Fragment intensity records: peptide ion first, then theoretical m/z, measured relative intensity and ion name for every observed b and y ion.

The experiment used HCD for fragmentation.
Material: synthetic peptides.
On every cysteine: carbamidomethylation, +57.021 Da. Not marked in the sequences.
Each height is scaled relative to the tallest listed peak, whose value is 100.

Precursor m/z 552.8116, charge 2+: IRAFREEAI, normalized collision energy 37
• 132.102		9 "y1"
• 203.139		6 "y2"
• 270.192		4 "b2"
• 322.703		5 "b5++"
• 341.230		1 "b3"
• 387.224		5 "b6++"
• 451.746		14 "b7++"
• 487.264		2 "b8++"
• 488.298		3 "b4"
• 496.270		100 "y8++"
• 617.325		2 "y5"
• 764.394		5 "y6"
• 835.431		24 "y7"

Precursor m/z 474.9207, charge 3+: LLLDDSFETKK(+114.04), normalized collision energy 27
• 227.175		100 "b2"
• 245.653		1 "y3++"
• 261.156		22 "y1"
• 340.259		4 "b3"
• 383.708		6 "y5++"
• 389.251		19 "y2"
• 427.224		4 "y6++"
• 455.286		3 "b4"
• 484.738		8 "y7++"
• 490.298		55 "y3"
• 542.251		22 "y8++"
• 598.793		52 "y9++"
• 619.341		71 "y4"
• 655.335		21 "y10++"
• 657.345		10 "b6"
• 766.409		50 "y5"
• 804.414		2 "b7"
• 853.441		31 "y6"
• 968.468		45 "y7"
• 1083.495		53 "y8"
• 1196.579		2 "y9"

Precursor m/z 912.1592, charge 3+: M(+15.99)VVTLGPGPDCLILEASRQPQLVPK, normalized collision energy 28
• 147.113		7 "y1"
• 244.166		47 "y2"
• 247.111		54 "b2"
• 343.234		9 "y3"
• 346.180		65 "b3"
• 447.227		23 "b4"
• 560.311		7 "b5"
• 617.333		11 "b6"
• 681.429		7 "y6"
• 876.495		9 "y15++"
• 982.535		12 "y17++"
• 1011.046		12 "y18++"
• 1027.524		5 "b19++"
• 1059.572		79 "y19++"
• 1088.083		100 "y20++"
• 1123.658		12 "y10"
• 1144.625		28 "y21++"
• 1195.149		51 "y22++"
• 1196.622		12 "b22++"
• 1244.683		19 "y23++"
• 1246.156		9 "b23++"
• 1252.701		5 "y11"
• 1365.785		9 "y12"
• 1369.685		4 "b13"
• 1478.869		4 "y13"

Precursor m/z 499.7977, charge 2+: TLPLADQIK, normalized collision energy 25
• 215.139		10 "b2"
• 392.732		100 "y7++"
• 574.320		5 "y5"
• 687.404		3 "y6"
• 784.456		32 "y7"

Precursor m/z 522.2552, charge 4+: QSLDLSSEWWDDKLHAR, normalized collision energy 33
• 175.119		13 "y1"
• 192.111		3 "y3++"
• 216.098		7 "b2"
• 246.156		15 "y2"
• 248.653		2 "y4++"
• 312.701		10 "y5++"
• 329.182		4 "b3"
• 347.514		5 "y8+++"
• 370.214		25 "y6++"
• 383.215		34 "y3"
• 409.540		9 "y9+++"
• 427.728		37 "y7++"
• 444.209		17 "b4"
• 481.565		4 "y11+++"
• 496.299		25 "y4"
• 510.576		4 "y12+++"
• 520.767		100 "y8++"
• 548.271		2 "y13+++"
• 557.293		8 "b5"
• 613.807		76 "y9++"
• 624.394		15 "y5"
• 678.328		23 "y10++"
• 721.844		37 "y11++"
• 731.357		1 "b7"
• 739.421		12 "y6"
• 765.360		36 "y12++"
• 821.902		4 "y13++"
• 854.448		27 "y7"
• 860.400		2 "b8"
• 879.416		6 "y14++"
• 1040.527		14 "y8"
• 1226.607		2 "y9"

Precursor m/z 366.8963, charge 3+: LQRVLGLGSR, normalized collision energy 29
• 175.119		21 "y1"
• 199.629		7 "b3++"
• 216.632		3 "y4++"
• 242.150		3 "b2"
• 249.163		5 "b4++"
• 262.151		5 "y2"
• 319.172		64 "y3"
• 398.251		26 "b3"
• 429.269		31 "y8++"
• 432.257		13 "y4"
• 489.278		75 "y5"
• 493.299		100 "y9++"
• 497.319		21 "b4"
• 602.362		15 "y6"
• 610.404		3 "b5"
• 667.425		30 "b6"
• 701.430		10 "y7"

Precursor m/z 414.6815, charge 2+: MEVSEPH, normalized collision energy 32
• 156.077		25 "y1"
• 253.130		100 "y2"
• 261.090		26 "b2"
• 360.159		1 "b3"
• 382.172		3 "y3"
• 469.204		16 "y4"
• 568.273		18 "y5"
• 697.315		9 "y6"

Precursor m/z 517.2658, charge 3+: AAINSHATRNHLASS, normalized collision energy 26
• 106.050		10 "y1"
• 143.081		35 "b2"
• 193.082		35 "y2"
• 256.166		10 "b3"
• 547.279		10 "y10++"
• 587.297		35 "b11++"
• 590.794		20 "y11++"
• 643.839		25 "b12++"
• 647.816		85 "y12++"
• 679.358		40 "b13++"
• 704.358		100 "y13++"
• 722.874		10 "b14++"
• 739.877		20 "y14++"

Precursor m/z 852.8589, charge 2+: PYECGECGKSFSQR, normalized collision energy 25
• 390.166		25 "b3"
• 624.310		50 "y5"
• 722.801		100 "y12++"
• 804.333		75 "y13++"
• 969.457		25 "y8"
• 1081.408		25 "b9"
• 1155.521		25 "y10"
• 1315.552		50 "y11"

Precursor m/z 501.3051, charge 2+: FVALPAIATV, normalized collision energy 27
• 118.086		38 "y1"
• 219.134		100 "y2"
• 247.144		89 "b2"
• 290.171		17 "y3"
• 318.181		83 "b3"
• 431.265		31 "b4"
• 528.318		6 "b5"
• 571.345		40 "y6"
• 599.355		79 "b6"
• 684.429		14 "y7"
• 712.439		37 "b7"
• 755.466		8 "y8"
• 783.476		33 "b8"
• 884.524		6 "b9"